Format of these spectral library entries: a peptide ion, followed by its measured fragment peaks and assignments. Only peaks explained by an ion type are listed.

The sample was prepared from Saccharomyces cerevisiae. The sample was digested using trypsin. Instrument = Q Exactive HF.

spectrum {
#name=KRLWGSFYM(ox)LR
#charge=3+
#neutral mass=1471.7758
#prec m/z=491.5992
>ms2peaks
1. {112.087, 8} = imm R-NH3
2. {120.081, 100} = imm F
3. {136.076, 85} = imm Y
4. {158.091, 12} = y1-NH3
5. {159.091, 29} = imm W
6. {175.119, 48} = y1
7. {268.178, 9} = b2-NH3
8. {271.174, 9} = y2-NH3
9. {288.202, 14} = y2
10. {364.711, 5} = b6++
11. {371.239, 24} = y3-CH4SO
12. {435.238, 18} = y3
13. {438.248, 5} = b7++
14. {534.302, 48} = y4-CH4SO
15. {598.300, 23} = y4
16. {624.359, 6} = b5-NH3
17. {664.339, 6} = y10-NH3++
18. {681.372, 18} = y5-CH4SO
19. {710.408, 8} = b6-H2O
20. {711.396, 5} = b6-NH3
21. {728.410, 7} = b6
22. {745.364, 6} = y5
23. {768.398, 6} = y6-CH4SO
24. {825.420, 7} = y7-CH4SO
}
Confidence: confident, 99%